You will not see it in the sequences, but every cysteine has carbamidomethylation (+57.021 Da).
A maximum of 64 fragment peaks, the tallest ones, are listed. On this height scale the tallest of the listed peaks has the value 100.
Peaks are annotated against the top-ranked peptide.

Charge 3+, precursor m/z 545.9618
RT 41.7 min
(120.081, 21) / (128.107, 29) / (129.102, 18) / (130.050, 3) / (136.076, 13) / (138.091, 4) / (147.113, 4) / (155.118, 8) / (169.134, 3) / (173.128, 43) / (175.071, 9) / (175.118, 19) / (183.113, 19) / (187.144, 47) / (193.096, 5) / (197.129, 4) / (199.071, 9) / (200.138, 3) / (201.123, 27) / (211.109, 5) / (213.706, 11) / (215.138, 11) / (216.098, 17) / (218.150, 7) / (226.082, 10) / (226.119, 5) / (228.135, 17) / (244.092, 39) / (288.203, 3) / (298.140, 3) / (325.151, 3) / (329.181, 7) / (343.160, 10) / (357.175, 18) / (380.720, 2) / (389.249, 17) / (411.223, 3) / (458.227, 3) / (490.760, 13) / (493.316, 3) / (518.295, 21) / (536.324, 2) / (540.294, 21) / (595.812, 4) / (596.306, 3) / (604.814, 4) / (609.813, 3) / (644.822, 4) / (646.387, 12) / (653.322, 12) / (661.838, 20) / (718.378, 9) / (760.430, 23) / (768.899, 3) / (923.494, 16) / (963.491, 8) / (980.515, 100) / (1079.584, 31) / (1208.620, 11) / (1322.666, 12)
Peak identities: 136.076: imm. Y, 173.128: a2, 175.118: y1, 183.113: b2-H2O, 187.144: int TI-CO, 197.129: int TI-H2O, 200.138: int IN-CO, 201.123: b2, 215.138: int TI, 216.098: int NE-CO, 226.082: int NE-H2O, 228.135: int IN, 244.092: int NE, 288.203: y2, 325.151: int NEV-H2O, 329.181: int TIN, 343.160: int NEV, 357.175: int INE, 380.720: y6(2+), 389.249: y3, 411.223: b4-NH3, 458.227: int TINE, 490.760: y8(2+), 518.295: y4, 540.294: y9(2+), 595.812: y10-H2O(2+), 596.306: y10-NH3(2+), 604.814: y10(2+), 646.387: y5, 653.322: y11-NH3(2+), 661.838: y11(2+), 718.378: y12(2+), 760.430: y6, 768.899: y13(2+), 923.494: y7, 963.491: y8-NH3, 980.515: y8, 1079.584: y9, 1208.620: y10, 1322.666: y11
Suggested sequence: VTINEVGYNKETIR
Match probability: 99%
PTMs: none
Formula: C71H118N20O24
Calculated monoisotopic mass: 1634.8628 Da
Precursor error: +0.5 ppm
Share of listed intensity explained: 81%
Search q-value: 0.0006
Source protein: Uncharacterized protein (DPMN_141142, A0A9D4JJM3)
Protein's organism: Dreissena polymorpha
Precursor neutral mass: 1634.864 Da
Peptide ends: one end was not made by the enzyme
Stretches of unproven order: none

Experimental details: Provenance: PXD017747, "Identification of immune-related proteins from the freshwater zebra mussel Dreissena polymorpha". Organism of origin: Dreissena polymorpha. Enzyme: trypsin. Data acquired on Q Exactive HF.